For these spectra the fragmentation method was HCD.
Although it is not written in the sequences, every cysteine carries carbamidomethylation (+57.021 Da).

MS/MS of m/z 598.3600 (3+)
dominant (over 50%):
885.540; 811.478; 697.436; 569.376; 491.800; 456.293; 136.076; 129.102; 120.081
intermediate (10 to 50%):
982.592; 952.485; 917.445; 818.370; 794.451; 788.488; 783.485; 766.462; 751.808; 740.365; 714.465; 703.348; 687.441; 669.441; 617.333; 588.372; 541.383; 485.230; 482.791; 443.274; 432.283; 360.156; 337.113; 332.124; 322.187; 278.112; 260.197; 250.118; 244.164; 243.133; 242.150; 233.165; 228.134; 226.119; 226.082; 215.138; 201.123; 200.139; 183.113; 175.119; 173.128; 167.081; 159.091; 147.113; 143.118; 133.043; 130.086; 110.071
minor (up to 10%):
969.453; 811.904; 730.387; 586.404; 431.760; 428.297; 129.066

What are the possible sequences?
RVSLLQNPPTVGVATLK
Match probability: 0.99

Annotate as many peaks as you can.
120.081 is b2-NH3^2, 129.102 is y1-H2O, 130.086 is y1-NH3, 147.113 is y1, 173.128 is int SL-CO, 183.113 is int SL-H2O, 201.123 is int SL, 215.138 is int TL, 228.134 is int GVA, 242.150 is int LQ, 260.197 is y2, 428.297 is a4, 432.283 is y4, 443.274 is y9^2, 456.293 is b4, 482.791 is y10-H2O^2, 491.800 is y10^2, 541.383 is a5, 569.376 is b5, 588.372 is y6, 669.441 is a6, 687.441 is y7, 697.436 is b6, 783.485 is a7, 788.488 is y8, 794.451 is b7-NH3, 811.478 is b7, 885.540 is y9, 982.592 is y10

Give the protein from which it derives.
V-set and immunoglobulin domain-containing protein 2 (VSIG2, Q96IQ7), residues 91 to 107.

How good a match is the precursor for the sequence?
The theoretical value, m/z 598.3596, yields a relative error of +0.6 ppm.